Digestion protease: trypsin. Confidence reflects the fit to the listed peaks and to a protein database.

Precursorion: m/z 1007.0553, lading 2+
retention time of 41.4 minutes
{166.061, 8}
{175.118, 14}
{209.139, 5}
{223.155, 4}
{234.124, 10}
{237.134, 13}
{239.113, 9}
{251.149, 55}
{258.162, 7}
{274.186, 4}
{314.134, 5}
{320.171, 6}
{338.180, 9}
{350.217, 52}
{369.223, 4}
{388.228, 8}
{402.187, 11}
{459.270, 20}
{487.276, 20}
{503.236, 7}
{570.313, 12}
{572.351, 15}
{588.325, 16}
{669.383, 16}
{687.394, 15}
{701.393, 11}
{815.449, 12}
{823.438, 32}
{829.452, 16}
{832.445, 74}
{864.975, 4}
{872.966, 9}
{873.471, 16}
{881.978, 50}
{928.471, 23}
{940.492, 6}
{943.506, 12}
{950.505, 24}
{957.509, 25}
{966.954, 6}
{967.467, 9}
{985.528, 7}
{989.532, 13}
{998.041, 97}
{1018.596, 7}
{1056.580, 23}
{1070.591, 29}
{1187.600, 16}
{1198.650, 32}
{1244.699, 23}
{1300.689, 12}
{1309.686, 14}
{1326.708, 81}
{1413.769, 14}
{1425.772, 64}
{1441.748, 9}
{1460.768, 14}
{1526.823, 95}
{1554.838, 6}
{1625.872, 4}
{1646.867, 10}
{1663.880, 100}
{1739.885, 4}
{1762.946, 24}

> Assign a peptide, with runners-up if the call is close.
- LHVHTVQQLQQELANVR: 99%

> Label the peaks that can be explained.
175.118  y1 +R
274.186  y2 +V
388.228  y3 +N
459.270  y4 +A
572.351  y5 +L
701.393  y6 +E
829.452  y7 +Q
957.509  y8 +Q
1070.591  y9 +L
1198.650  y10 +Q
1326.708  y11 +Q
1425.772  y12 +V
1526.823  y13 +T
1663.880  y14 +H
832.445  y14^2+
1762.946  y15 +V
881.978  y15^2+
950.505  y16^2+ +H
251.149  b2 +LH
350.217  b3 +V
487.276  b4 +H
588.325  b5 +T
687.394  b6 +V
815.449  b7 +Q
943.506  b8 +Q
1441.748  b12
1554.838  b13 +L
1625.872  b14 +A
1309.686  y11-NH3
1646.867  y14-NH3
823.438  y14-H2O^2+
872.966  y15-H2O^2+
873.471  y15-NH3^2+
570.313  b5-H2O
669.383  b6-H2O
223.155  a2
998.041  parent-H2O^2+
209.139  internal-HV-CO
237.134  internal-HV
239.113  internal-HT
320.171  internal-VHT-H2O
338.180  internal-VHT

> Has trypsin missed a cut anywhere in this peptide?
No missed sites.